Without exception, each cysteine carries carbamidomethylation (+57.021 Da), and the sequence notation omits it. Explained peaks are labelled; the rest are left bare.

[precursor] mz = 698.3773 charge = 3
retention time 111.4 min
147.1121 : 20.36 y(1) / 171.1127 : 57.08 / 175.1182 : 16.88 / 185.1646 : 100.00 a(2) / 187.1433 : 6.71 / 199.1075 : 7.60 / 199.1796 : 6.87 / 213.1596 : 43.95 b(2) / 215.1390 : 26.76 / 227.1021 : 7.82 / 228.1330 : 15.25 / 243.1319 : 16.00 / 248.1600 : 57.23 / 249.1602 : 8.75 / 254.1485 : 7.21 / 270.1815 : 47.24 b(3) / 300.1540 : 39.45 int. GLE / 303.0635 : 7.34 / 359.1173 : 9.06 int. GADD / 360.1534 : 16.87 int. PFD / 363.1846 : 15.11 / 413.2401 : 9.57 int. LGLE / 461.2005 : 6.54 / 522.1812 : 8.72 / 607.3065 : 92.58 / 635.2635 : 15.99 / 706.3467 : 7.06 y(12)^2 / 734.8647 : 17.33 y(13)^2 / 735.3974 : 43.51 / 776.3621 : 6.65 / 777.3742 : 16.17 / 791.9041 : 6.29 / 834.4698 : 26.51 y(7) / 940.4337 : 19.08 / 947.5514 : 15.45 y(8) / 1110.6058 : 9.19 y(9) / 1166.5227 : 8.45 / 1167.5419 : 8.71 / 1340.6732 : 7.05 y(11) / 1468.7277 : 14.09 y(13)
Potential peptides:
* VLGLELGADDYILKPFDSK (0.50)
* VLGLELGADDYIIKPFDSK (0.50)
The sequence fits with Ile and with Leu.

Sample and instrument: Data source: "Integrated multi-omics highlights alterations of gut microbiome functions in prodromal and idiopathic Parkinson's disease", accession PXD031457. Conditions of this sample: organism: human gut metagenome; material: feces. The peptides come from proteins digested with trypsin. Spectra from Q Exactive HF.